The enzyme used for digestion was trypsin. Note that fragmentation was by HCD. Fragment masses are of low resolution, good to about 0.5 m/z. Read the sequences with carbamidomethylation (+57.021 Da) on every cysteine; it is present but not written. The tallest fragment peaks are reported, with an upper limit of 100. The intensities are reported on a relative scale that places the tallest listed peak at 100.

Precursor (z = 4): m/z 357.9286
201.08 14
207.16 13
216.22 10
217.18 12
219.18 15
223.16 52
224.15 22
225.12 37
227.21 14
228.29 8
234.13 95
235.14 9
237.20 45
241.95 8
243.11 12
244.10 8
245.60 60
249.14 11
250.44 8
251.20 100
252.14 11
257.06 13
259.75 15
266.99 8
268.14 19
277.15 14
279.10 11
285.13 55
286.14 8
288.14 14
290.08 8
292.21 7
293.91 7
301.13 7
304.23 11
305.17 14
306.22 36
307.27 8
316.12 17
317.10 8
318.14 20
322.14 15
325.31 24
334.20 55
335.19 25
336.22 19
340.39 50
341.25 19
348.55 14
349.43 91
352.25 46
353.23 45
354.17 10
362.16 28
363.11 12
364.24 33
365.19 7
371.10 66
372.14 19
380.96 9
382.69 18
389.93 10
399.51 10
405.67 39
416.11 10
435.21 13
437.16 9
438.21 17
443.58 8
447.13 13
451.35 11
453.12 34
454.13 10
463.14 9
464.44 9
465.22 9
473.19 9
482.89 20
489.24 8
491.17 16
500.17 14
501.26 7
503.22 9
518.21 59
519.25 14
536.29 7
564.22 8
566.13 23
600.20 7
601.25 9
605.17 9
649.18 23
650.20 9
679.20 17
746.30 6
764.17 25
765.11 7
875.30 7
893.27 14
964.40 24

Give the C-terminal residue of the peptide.
Lysine, K.

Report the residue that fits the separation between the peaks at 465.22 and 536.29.
Gap of 71.07 observed, consistent with residue mass 71.04 for alanine (A).

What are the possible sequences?
  TIHIAEDMFHSK	confident

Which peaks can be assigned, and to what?
  234.13 y2
  371.10 y3
  518.21 y4
  352.25 b3
  405.67 y10 3+
  964.40 y8
  649.18 y5
  482.89 y8 2+
  372.14 y3 M+1
  382.69 y6 2+
  893.27 y7
  519.25 y4 M+1
  500.17 y4-H2O
  465.22 b4
  650.20 y5 M+1
  875.30 y7-H2O
  536.29 b5
  746.30 y6-H2O

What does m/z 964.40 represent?
m/z 964.40 is y8: the last 8 residues (AEDMFHSK), charge 1+.

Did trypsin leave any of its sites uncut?
No missed sites.

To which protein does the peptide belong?
Anthranilate synthase component 1 (trpE, P03963), residues 491 to 502.

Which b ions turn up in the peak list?
b3, b4 and b5.